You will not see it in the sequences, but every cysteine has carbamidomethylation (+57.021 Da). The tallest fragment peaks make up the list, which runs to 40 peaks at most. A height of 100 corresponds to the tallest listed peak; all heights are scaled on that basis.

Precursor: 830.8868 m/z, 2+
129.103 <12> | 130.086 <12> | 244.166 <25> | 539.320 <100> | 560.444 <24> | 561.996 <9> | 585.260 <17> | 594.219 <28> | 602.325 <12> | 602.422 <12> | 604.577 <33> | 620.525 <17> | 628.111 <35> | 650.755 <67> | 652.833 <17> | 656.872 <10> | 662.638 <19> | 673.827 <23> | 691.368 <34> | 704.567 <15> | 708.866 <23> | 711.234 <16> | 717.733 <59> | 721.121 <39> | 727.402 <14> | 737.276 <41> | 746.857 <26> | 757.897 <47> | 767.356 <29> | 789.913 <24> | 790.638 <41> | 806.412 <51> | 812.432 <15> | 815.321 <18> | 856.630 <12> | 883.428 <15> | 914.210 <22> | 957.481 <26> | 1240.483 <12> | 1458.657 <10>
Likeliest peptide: TTGGSGGDATETSPPTPK
Conf.: 0.90
PTMs: none
Molecular formula: C67H109N19O30
Error: +0.2 ppm
Matched intensity: 19%
Bond coverage: 5 of 17
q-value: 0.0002
Species: Trypanosoma brucei
Observed mass: 1659.759 Da
Peak annotations:
129.10: y(1)-H2O
130.09: y(1)-NH3
244.17: y(2)
539.32: y(5)
727.40: y(7)
957.48: y(9)
1458.66: y(16)

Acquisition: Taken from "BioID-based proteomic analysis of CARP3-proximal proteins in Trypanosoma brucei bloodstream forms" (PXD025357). The biological material was derived from Trypanosoma brucei. Experimental condition: material: cells; time: bloodstream form. The enzyme used for digestion was trypsin. The peptides were measured on Q Exactive. Fragment peaks have been charge-reduced to 1+ wherever their charge could be determined.